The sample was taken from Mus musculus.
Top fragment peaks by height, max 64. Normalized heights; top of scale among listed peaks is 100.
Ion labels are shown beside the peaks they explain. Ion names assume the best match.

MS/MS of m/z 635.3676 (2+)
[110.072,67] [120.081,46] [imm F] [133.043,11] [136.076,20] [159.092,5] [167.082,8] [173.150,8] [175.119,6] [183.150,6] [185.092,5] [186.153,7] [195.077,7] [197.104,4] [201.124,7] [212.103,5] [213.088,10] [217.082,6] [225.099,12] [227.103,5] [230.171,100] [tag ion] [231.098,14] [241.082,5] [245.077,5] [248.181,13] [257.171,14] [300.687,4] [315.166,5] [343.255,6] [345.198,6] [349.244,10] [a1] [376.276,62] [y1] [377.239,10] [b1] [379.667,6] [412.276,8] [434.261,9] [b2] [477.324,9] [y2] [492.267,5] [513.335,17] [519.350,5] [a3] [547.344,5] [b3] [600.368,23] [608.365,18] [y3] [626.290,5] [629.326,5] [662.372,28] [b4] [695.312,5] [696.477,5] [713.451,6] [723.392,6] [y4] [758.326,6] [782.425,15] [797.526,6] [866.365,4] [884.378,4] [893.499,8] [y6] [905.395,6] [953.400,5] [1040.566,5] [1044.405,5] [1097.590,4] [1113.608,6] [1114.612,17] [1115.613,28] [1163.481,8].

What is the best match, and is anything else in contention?
[TMT6plex]-FGLN[Deamidated]MTK[TMT6plex] - 99%

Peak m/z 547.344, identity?
m/z 547.344 represents b3, namely the first 3 residues (FGL), charge 1+.

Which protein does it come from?
Probable C-mannosyltransferase DPY19L4 (Dpy19l4, A2AJQ3), residues 385 to 391.